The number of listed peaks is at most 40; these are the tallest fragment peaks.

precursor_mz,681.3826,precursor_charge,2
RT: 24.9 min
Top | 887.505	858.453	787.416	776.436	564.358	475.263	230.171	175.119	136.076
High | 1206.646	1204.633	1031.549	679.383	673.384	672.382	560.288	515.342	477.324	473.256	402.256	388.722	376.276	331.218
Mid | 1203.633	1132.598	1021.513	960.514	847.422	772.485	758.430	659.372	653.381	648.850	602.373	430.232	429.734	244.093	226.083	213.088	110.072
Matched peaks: 475.263 -> y4 | 230.171 -> tag ion | 887.505 -> b7 | 175.119 -> y1 | 331.218 -> b1 | 672.382 -> precursor-H2O++ | 515.342 -> b3 | 1031.549 -> y10 | 402.256 -> b2 | 847.422 -> y8 | 602.373 -> b4 | 960.514 -> y9 | 772.485 -> b6
Match: [+229.1629]-TALSAVDATQR
Estimated confidence: confident
Other possibilities: none
Calculated monoisotopic mass: 1360.7513 Da
Precursor mass error: -0.5 ppm
Share of listed intensity explained: 37%
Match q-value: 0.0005
Protein's organism: Rattus norvegicus
Measured neutral mass: 1360.751 Da
Stretches of unproven order: A5-V6, A8-Q10

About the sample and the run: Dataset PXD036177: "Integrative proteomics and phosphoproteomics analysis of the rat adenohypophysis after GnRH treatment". The sample is from Rattus norvegicus. Conditions of this sample: material: adenohypophysis; multiplexed conditions: negative control and GnRH (gonadorelin) treated. Proteolysis was carried out with trypsin. The instrument in this experiment was Q Exactive HF; ions were fragmented by HCD.